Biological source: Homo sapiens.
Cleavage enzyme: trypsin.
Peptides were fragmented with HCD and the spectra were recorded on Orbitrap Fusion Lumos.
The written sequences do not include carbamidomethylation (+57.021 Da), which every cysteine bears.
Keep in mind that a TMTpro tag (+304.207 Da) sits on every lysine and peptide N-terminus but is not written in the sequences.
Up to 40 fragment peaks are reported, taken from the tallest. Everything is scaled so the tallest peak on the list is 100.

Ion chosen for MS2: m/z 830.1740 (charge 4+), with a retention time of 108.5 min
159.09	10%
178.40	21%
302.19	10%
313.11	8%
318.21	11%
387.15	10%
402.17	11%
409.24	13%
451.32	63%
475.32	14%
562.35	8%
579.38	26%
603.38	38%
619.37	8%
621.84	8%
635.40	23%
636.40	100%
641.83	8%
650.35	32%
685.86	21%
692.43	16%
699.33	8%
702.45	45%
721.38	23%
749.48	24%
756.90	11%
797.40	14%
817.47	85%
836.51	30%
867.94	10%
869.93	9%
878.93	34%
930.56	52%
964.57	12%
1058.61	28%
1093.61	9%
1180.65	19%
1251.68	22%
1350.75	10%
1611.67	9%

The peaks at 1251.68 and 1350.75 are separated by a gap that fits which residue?
The match is valine (V): gap 99.07, residue mass 99.07.

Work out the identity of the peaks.
387.15: AAED internal
451.32: y1
475.32: b2
562.35: y2-NH3
579.38: y2
603.38: b3
619.37: y3-NH3
636.40: y3
702.45: b4
749.48: y4
817.47: b5
836.51: y5
930.56: b6
964.57: y6
1058.61: b7
1093.61: y7
1180.65: y8
1251.68: y9
1350.75: y10

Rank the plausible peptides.
GLQVDLQS(ph)DGAAAEDIVASEQSLGQK, probability 0.99